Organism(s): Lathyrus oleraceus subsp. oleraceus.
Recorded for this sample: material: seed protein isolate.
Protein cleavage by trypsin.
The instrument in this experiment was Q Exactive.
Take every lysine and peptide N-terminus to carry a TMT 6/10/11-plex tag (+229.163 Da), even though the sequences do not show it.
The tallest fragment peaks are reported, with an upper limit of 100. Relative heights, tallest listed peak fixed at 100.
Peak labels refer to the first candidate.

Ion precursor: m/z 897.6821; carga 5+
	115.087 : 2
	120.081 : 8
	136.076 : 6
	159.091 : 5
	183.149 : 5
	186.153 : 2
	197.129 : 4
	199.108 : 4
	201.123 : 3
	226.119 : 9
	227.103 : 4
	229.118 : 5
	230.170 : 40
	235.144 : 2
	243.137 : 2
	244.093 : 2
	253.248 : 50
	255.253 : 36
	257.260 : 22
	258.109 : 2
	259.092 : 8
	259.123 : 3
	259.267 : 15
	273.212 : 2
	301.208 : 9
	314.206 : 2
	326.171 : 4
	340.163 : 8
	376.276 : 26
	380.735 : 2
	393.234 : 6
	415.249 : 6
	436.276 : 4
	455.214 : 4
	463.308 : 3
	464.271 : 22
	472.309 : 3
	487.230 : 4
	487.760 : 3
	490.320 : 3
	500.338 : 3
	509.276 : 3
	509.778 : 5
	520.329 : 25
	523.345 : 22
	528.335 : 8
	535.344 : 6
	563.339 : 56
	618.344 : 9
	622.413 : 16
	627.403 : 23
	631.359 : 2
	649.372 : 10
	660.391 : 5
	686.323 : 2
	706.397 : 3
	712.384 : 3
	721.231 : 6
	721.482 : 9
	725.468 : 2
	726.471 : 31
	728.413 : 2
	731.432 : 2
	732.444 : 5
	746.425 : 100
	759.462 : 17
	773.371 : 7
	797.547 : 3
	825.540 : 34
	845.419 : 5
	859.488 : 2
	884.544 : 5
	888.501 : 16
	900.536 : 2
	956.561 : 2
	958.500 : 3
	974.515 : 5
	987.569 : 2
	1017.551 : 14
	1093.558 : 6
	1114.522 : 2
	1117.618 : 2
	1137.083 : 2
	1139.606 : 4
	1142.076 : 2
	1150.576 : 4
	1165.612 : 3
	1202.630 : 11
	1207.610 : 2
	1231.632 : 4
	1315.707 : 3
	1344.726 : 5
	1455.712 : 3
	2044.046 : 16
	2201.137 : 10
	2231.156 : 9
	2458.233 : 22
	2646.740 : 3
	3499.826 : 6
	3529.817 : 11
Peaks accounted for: 376.276 = y1, 463.308 = y2, 520.329 = y3, 649.372 = y4, 746.425 = y5, 956.561 = y7, 301.208 = b1, 464.271 = b2, 563.339 = b3, 660.391 = b4, 759.462 = b5, 888.501 = b6, 1017.551 = b7, 1344.726 = b10, 2044.046 = b16, 2458.233 = b19, 631.359 = y4-H2O, 728.413 = y5-H2O, 273.212 = a1, 436.276 = a2, 535.344 = a3, 326.171 = internal PVE, 455.214 = internal PVEE, 136.076 = immonium Y, 159.091 = immonium W, 230.170 = intact tag
Candidate peptides:
* AYVPVEEVLDGEEIDRWVEILDEEKNPIPEGSK (firm)
Molecular formula: C193[13C]12H322N43[15N]3O65
Monoisotopic mass: 4483.3619 Da
Precursor error: +2.7 ppm
Intensity explained: 44%
Bonds covered: 16 of 32
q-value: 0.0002
Protein's organism: Pisum sativum
Neutral mass: 4483.374 Da
Residues the ladder does not order: V8-D10, G11-R16, W17-E19, I20-N26, P27-I28